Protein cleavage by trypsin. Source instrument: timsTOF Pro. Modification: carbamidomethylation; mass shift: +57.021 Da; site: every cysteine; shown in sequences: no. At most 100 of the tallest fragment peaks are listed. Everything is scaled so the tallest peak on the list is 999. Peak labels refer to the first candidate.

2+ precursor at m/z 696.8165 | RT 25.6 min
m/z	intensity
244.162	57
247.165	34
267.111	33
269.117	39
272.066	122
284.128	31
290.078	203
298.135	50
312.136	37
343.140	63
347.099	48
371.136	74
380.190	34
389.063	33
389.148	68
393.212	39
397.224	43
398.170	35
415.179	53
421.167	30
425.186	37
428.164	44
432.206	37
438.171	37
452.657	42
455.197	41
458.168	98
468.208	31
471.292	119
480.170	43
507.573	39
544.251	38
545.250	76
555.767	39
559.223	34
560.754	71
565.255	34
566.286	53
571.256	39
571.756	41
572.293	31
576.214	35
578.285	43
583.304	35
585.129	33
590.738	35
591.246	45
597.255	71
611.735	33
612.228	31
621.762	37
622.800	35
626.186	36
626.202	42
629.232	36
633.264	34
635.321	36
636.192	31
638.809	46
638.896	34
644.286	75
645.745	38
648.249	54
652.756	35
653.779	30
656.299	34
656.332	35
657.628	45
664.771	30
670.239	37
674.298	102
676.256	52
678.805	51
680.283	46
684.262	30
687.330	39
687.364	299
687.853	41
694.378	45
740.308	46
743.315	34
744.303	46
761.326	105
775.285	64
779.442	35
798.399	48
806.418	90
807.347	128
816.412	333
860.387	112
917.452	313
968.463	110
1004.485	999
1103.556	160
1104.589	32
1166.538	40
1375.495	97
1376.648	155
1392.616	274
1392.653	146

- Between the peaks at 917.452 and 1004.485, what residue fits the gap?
  Observed difference: 87.033. Matching residue: serine (S). Residue mass: 87.032.

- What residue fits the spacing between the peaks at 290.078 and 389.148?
  gap=99.070; residue=valine (V); residue mass=99.068

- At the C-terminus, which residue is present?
  Lysine (K)

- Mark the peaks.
  m/z 244.162: y2
m/z 272.066: b2-H2O
m/z 290.078: b2
m/z 371.136: b3-H2O
m/z 389.148: b3
m/z 458.168: b4-H2O
m/z 471.292: y4
m/z 559.223: b5-H2O
m/z 583.304: y5-NH3
m/z 687.364: y6
m/z 775.285: b7-H2O
m/z 798.399: y7-H2O
m/z 816.412: y7
m/z 917.452: y8
m/z 1004.485: y9
m/z 1103.556: y10

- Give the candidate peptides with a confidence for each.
  ECVSTESENLPK
Estimated confidence: 0.99

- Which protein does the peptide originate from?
  Collagen alpha-6(VI) chain-like (LOC113092960, A0A6P6P168, Carassius auratus), residues 2714 to 2725; number of other genes with the same peptide: 1.

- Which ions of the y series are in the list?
  y2, y4, y6, y7, y8, y9 and y10.

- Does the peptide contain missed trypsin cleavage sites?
  No missed cleavages.